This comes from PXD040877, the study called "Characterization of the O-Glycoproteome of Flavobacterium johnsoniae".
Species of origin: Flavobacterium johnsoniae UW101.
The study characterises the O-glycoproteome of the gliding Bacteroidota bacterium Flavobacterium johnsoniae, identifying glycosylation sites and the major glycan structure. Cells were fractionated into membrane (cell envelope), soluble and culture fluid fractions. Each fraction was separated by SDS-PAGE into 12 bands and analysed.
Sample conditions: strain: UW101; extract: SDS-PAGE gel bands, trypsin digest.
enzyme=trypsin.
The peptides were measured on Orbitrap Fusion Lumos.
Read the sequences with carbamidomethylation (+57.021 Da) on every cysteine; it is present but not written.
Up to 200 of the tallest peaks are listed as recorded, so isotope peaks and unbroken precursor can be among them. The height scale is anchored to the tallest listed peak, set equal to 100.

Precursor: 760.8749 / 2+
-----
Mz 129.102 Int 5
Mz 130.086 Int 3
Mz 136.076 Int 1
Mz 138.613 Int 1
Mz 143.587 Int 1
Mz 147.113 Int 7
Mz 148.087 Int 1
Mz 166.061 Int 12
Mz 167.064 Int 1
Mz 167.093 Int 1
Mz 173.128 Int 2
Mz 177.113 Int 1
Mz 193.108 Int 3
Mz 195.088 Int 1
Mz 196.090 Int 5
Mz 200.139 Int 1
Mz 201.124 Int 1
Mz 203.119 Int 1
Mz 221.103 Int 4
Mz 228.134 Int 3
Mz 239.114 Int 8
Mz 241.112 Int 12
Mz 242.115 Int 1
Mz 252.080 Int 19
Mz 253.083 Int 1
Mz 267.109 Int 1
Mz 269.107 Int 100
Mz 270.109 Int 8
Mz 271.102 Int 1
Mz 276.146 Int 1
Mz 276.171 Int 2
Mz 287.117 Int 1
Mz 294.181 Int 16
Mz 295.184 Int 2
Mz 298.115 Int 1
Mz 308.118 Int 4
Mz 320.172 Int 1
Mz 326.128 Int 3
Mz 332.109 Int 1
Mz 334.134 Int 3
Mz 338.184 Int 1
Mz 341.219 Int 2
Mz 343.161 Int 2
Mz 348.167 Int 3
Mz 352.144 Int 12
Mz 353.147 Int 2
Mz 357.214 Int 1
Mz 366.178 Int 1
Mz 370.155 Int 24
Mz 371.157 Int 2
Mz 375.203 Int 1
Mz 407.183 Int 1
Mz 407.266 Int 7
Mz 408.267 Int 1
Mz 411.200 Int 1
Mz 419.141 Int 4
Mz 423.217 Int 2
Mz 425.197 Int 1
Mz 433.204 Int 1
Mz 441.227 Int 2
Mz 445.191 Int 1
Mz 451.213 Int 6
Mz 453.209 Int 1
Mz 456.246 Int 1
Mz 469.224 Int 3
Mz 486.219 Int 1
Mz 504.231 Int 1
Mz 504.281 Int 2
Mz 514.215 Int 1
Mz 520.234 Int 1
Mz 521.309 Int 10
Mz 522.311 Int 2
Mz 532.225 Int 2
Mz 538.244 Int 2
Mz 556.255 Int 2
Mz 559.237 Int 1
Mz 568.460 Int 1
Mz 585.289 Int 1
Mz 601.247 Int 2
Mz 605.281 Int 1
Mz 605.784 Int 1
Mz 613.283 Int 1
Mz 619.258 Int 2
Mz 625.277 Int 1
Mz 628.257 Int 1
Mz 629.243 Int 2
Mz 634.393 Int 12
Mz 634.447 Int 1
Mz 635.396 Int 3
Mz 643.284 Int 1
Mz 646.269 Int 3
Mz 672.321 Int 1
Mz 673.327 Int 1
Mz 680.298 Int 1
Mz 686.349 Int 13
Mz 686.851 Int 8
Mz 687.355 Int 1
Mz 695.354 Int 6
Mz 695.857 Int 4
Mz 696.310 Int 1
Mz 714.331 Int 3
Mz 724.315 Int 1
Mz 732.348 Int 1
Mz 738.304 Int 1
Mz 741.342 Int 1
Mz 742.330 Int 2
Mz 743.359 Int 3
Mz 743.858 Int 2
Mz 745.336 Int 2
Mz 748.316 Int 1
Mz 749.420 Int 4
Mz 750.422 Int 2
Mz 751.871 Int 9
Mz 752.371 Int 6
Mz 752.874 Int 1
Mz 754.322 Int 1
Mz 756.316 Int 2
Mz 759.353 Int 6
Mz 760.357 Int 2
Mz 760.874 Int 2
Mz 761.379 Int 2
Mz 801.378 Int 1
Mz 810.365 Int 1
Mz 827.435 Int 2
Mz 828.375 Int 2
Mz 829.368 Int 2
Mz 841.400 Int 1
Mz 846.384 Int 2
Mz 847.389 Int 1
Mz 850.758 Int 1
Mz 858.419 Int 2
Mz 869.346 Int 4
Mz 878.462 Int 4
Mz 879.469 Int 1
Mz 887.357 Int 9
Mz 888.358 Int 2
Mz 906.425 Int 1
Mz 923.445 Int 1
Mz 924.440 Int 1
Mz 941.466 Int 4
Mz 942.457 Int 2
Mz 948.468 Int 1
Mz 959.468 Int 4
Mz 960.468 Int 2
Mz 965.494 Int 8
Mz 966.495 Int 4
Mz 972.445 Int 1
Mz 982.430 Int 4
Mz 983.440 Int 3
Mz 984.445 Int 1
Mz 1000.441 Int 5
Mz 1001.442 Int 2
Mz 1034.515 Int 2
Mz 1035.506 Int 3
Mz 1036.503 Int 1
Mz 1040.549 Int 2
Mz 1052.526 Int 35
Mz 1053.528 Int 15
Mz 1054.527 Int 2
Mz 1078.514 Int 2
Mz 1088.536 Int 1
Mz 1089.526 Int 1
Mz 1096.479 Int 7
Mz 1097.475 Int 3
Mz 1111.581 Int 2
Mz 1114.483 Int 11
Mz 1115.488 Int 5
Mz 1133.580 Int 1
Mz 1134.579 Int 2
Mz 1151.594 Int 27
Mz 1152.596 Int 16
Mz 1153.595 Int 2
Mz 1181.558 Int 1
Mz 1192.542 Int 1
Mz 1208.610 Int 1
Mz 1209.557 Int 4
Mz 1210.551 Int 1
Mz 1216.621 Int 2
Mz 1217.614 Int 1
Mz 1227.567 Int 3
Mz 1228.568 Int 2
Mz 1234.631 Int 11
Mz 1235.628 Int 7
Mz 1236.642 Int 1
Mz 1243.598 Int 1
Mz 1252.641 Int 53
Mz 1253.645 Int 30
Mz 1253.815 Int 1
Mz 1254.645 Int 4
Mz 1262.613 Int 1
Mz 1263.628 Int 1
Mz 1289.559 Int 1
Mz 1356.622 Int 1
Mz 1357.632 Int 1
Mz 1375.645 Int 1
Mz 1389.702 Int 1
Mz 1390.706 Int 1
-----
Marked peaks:
y1	147.113
y2	294.181
y3	407.266
y4	521.309
y5	634.393
y6	749.420
y7	878.462
y8	965.494
y9	1052.526
y10	1151.594
y11	1252.641
y12	1389.702
y12^2	695.354
b2	269.107
b3	370.155
b4	469.224
b5	556.255
b6	643.284
b8	887.357
b9	1000.441
b10	1114.483
b11	1227.567
y1-18	129.102
y1-17	130.086
y2-18	276.171
y4-17	504.281
y8-17	948.468
y9-18	1034.515
y9-17	1035.506
y10-18	1133.580
y10-17	1134.579
y11-18	1234.631
y12-18^2	686.349
b3-18	352.144
b4-18	451.213
b5-18	538.244
b6-18	625.277
b7-18	754.322
b8-18	869.346
b9-18	982.430
b10-18	1096.479
b11-18	1209.557
b11-18^2	605.281
b12-18	1356.622
a2	241.112
a4	441.227
a9	972.445
parent-18^2	751.871
parent^2	760.874
TV-28 internal	173.128
LN-28 internal	200.139
TV internal	201.124
HT-18 internal	221.103
LN internal	228.134
HT internal	239.114
HTV-18 internal	320.172
SED internal	332.109
HTV internal	338.184
LNL internal	341.219
DLN internal	343.161
NLF internal	375.203
SSED internal	419.141
SEDL internal	445.191
DLNL internal	456.246
a2 M+1	242.115
b2 M+1	270.109
y2 M+1	295.184
b3-18 M+1	353.147
b3 M+1	371.157
y3 M+1	408.267
y4 M+1	522.311
b11-18^2 M+1	605.784
y5 M+1	635.396
y12-18^2 M+1	686.851
y12-18^2 M+2	687.355
y12^2 M+1	695.857
y6 M+1	750.422
parent-18^2 M+1	752.371
parent-18^2 M+2	752.874
parent^2 M+1	761.379
y7 M+1	879.469
b8 M+1	888.358
y8 M+1	966.495
b9-18 M+1	983.440
b9-18 M+2	984.445
b9 M+1	1001.442
y9-17 M+1	1036.503
y9 M+1	1053.528
y9 M+2	1054.527
b10-18 M+1	1097.475
b10 M+1	1115.488
y10 M+1	1152.596
y10 M+2	1153.595
b11-18 M+1	1210.551
b11 M+1	1228.568
y11-18 M+1	1235.628
y11 M+1	1253.645
y11 M+2	1254.645
b12-18 M+1	1357.632
y12 M+1	1390.706
Candidate: MHTVSSEDLNLFK - confident, 99%
PTMs: none | Molecular formula: C66H105N17O22S | Calculated mass: 1519.7341 Da | Precursor error: +0.8 ppm | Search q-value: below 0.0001 | Protein: Cytokinin riboside 5'-monophosphate phosphoribohydrolase (Fjoh_4510, A5FBB5) | Protein positions: 205-217 | Neutral mass: 1519.735 Da | Residues the ladder does not order: none